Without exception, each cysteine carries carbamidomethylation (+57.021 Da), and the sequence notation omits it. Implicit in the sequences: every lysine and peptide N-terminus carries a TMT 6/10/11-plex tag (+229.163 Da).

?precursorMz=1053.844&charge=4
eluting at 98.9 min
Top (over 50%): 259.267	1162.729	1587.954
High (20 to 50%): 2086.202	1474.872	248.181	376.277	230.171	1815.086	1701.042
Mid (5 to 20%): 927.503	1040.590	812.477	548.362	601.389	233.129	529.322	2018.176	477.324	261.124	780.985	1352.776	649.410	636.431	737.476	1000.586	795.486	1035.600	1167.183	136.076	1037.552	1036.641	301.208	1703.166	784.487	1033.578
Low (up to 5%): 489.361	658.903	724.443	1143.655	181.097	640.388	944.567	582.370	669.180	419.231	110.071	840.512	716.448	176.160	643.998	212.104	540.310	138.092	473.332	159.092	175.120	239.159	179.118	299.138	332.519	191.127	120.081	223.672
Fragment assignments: 376.277 y1; 477.324 y2; 548.362 y3; 649.410 y4; 812.477 y5; 927.503 y6; 1040.590 y7; 301.208 b1; 529.322 b3; 1162.729 b6; 658.903 b8^2; 1474.872 b10; 1587.954 b11; 1701.042 b12; 1815.086 b13; 1000.586 b15-17^2; 2086.202 b16-18; 212.104 internal NP; 233.129 internal PY-28; 261.124 internal PY; 136.076 Imm-Y; 230.171 intact tag
Candidates:
1. AIDYLKPGSAIINTTSINPYVGNPTLIDYTATK	90%
Theoretical neutral mass: 4211.3338 Da; Intensity explained: 57%; Backbone bonds with an ion: 15 of 32; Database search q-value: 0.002; Organism: Bacillus subtilis; Residues the ladder does not order: I2-D3, Y4-K6, P7-G8, S9-A10, T14-L26

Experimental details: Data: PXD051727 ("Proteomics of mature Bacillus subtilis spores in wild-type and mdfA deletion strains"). The sample derives from Bacillus subtilis PY79. Sample details: strain: PY79; material: mature spores; extract: high pH reversed-phase peptide fraction; fraction: 7. The peptides come from proteins digested with trypsin. Mass spectrometer: Orbitrap Fusion.